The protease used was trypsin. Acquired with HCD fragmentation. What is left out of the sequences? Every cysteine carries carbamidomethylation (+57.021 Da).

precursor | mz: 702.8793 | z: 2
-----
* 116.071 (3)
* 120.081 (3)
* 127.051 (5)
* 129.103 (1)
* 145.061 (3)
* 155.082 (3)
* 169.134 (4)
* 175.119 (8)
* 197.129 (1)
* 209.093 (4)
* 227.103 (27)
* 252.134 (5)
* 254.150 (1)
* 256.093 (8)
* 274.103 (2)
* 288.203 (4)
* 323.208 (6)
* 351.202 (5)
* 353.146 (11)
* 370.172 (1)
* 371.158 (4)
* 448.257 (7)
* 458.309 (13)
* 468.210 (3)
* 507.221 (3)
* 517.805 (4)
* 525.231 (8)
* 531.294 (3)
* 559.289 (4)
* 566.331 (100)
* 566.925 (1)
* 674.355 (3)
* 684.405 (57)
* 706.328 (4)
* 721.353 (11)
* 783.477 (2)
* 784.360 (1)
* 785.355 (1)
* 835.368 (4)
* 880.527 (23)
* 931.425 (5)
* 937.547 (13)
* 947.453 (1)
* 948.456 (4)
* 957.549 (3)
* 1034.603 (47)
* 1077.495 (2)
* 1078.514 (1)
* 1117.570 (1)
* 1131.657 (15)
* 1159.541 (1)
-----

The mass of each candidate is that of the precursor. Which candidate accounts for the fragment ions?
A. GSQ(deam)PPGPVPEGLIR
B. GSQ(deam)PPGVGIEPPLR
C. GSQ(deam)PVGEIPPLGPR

Option A, GSQ(deam)PPGPVPEGLIR.

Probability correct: 0.99
Labelled peaks: b2-H2O at 127.051; b2 at 145.061; internal PG at 155.082; internal PV-CO at 169.134; y1 at 175.119; internal PV at 197.129; internal Q(deam)P at 227.103; internal PPG at 252.134; internal GPV at 254.150; b3-H2O at 256.093; b3 at 274.103; y2 at 288.203; internal PGPV at 351.202; b4-H2O at 353.146; b4 at 371.158; internal PPGPV at 448.257; y4 at 458.309; b5 at 468.210; b6-H2O at 507.221; y10 2+ at 517.805; b6 at 525.231; y11 2+ at 566.331; y6 at 684.405; b8 at 721.353; y7 at 783.477; y8 at 880.527; y9 at 937.547; b10 at 947.453; y10 at 1034.603; y11 at 1131.657